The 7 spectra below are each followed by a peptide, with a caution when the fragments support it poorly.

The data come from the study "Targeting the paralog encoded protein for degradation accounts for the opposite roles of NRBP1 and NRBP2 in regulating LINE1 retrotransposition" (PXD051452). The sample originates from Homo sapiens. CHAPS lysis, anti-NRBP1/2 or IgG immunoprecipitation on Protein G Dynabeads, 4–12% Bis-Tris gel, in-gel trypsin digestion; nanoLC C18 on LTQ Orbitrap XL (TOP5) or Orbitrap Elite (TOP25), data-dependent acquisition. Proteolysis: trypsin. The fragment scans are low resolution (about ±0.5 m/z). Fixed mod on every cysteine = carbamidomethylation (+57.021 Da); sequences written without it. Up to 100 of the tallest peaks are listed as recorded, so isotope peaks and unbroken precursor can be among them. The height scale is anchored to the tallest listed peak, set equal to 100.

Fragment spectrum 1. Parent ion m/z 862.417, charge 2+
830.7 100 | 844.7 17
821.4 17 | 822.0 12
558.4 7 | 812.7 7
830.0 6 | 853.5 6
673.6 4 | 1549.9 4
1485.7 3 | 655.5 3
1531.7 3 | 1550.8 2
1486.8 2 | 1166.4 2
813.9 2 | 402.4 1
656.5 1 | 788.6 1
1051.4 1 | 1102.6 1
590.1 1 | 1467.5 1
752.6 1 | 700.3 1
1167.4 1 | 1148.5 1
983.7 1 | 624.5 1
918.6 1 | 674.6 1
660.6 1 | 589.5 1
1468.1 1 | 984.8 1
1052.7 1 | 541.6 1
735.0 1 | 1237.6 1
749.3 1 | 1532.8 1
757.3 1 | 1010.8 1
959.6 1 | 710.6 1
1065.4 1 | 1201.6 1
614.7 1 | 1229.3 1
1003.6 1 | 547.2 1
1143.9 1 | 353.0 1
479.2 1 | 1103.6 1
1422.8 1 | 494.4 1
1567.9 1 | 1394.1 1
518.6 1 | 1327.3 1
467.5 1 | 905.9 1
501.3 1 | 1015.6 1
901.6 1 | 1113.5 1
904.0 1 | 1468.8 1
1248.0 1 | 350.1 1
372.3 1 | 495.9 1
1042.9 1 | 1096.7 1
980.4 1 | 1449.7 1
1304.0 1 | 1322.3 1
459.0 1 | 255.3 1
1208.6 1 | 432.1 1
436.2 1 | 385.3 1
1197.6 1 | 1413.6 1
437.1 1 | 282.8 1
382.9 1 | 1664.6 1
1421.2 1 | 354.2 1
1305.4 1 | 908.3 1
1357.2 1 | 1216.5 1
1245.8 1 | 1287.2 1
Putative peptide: STTQELM[+15.9949]EDDRVKR
Posterior probability: 90%
Ions assigned: 558.4 (y4); 655.5 (y5-H2O); 673.6 (y5); 674.6 (y5 13C); 853.5 (p-H2O²⁺); 1531.7 (b13-H2O); 1549.9 (b13); 1550.8 (b13 13C)

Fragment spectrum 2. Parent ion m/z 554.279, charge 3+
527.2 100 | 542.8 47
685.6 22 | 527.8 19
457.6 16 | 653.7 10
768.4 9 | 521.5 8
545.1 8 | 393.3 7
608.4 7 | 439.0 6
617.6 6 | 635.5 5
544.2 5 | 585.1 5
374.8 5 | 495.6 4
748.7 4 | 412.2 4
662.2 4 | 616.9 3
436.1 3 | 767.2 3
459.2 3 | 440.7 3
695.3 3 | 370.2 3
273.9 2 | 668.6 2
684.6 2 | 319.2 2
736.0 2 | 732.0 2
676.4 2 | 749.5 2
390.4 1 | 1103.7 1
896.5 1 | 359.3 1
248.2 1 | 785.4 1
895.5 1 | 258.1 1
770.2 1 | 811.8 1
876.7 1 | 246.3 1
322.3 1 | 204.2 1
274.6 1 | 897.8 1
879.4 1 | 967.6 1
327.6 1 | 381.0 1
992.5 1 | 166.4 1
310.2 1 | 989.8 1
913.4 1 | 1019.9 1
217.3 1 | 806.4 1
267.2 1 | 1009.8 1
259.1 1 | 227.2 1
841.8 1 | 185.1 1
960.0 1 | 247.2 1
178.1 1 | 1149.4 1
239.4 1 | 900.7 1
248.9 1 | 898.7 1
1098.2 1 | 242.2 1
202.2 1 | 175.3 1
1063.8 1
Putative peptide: QYHENIKINQAM[+15.9949]R
Posterior probability: 99%
Ions assigned: 374.8 (y6²⁺); 439.0 (y7²⁺); 457.6 (b7²⁺ or y11³⁺); 495.6 (y8²⁺); 521.5 (y4); 616.9 (y10²⁺); 635.5 (y5); 685.6 (y11²⁺); 748.7 (y6); 767.2 (y12²⁺); 768.4 (b6-NH3)

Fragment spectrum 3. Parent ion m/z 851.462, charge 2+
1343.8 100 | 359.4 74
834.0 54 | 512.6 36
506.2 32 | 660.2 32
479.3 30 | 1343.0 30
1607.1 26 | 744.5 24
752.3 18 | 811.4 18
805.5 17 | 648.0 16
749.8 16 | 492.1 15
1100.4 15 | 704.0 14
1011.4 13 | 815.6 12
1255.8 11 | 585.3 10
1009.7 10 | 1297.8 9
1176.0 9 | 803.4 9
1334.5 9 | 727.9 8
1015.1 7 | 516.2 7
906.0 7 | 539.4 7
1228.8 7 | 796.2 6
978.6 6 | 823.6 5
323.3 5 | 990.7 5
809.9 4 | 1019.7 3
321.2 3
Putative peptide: no confident match

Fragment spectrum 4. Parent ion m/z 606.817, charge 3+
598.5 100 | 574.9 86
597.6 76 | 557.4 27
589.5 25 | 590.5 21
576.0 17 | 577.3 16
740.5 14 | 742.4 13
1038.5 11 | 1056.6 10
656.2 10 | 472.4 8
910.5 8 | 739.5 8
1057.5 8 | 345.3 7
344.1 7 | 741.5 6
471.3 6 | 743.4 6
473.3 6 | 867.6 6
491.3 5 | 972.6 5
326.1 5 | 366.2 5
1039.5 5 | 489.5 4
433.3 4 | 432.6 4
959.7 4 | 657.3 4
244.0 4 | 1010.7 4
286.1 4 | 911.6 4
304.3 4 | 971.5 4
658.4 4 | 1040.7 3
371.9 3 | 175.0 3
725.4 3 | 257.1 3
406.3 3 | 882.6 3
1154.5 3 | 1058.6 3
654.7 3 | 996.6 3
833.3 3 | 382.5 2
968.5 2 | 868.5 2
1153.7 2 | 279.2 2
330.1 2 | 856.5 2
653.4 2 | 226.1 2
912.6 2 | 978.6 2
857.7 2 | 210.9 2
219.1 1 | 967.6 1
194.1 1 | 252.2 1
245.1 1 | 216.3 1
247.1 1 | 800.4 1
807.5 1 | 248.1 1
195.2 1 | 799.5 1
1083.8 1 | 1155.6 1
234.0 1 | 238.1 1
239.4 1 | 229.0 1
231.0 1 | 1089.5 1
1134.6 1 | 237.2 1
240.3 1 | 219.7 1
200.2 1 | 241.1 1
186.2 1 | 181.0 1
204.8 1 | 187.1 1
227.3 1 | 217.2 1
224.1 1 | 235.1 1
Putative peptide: not identified

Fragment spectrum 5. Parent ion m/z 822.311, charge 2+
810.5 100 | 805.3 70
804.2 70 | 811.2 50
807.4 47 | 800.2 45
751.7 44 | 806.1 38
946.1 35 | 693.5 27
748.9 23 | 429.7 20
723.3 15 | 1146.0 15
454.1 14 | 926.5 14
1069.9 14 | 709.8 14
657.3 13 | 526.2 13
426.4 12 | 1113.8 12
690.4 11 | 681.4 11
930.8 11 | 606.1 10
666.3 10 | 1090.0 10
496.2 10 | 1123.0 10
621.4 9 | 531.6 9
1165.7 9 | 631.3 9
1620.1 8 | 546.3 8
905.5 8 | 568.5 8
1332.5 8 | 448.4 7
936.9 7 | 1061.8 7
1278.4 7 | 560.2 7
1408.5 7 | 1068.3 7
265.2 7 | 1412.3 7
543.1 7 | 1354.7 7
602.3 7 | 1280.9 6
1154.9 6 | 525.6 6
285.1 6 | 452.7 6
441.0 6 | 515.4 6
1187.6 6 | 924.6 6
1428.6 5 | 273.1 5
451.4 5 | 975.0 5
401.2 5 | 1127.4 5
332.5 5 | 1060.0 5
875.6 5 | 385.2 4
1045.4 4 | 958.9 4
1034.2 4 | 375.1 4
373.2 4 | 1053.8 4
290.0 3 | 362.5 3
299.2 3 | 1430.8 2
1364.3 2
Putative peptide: unassigned

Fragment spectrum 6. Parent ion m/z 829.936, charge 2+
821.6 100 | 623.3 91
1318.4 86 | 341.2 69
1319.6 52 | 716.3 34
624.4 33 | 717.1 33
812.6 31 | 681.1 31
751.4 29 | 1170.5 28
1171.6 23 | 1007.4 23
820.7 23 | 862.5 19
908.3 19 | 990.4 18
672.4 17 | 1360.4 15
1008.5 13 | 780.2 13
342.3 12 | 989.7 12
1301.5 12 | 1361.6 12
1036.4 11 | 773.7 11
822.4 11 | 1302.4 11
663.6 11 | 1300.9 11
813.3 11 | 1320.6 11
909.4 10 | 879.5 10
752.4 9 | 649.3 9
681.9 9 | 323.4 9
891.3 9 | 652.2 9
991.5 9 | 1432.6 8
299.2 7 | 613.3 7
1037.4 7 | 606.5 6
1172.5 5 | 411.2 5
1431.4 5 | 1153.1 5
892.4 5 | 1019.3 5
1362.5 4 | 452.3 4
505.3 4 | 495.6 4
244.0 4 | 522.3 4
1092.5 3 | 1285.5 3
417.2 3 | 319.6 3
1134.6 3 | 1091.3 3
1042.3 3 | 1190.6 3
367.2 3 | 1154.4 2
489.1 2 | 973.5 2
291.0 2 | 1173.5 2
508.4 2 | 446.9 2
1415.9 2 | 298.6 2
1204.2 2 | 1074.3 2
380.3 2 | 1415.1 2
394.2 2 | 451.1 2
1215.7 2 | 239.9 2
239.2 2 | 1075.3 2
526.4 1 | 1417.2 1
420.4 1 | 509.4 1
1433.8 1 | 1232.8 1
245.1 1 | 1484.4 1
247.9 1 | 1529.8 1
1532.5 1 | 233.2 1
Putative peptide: no peptide assigned

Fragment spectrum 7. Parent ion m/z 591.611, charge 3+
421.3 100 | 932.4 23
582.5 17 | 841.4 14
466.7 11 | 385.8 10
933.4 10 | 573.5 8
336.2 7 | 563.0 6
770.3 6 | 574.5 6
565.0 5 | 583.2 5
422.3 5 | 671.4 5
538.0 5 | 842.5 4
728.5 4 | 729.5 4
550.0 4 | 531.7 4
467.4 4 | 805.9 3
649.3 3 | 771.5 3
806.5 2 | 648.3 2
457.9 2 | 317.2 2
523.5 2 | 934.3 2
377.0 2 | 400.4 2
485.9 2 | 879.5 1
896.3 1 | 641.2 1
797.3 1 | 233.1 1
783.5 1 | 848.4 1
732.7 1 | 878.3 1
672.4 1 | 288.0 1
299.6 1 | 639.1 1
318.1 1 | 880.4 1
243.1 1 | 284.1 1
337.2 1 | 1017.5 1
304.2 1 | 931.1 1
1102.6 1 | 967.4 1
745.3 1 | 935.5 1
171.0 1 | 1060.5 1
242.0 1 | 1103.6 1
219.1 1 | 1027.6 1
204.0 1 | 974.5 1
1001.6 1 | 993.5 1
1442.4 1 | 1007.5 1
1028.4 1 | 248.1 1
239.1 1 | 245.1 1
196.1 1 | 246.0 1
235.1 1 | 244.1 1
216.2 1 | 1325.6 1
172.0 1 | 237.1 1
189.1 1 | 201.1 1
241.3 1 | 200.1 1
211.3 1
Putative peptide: M[+15.9949]VSSAFTTEMIEAPSR
Posterior probability: 35%
Other contenders: MVSSAFTTEM[+15.9949]IEAPSR 25%
The site of the modification is ambiguous.
Ions assigned, assuming the first: 421.3 (b4 or b8²⁺); 457.9 (y8-H2O²⁺); 466.7 (y8²⁺); 841.4 (b8); 842.5 (b8 13C); 932.4 (y8); 933.4 (y8 13C)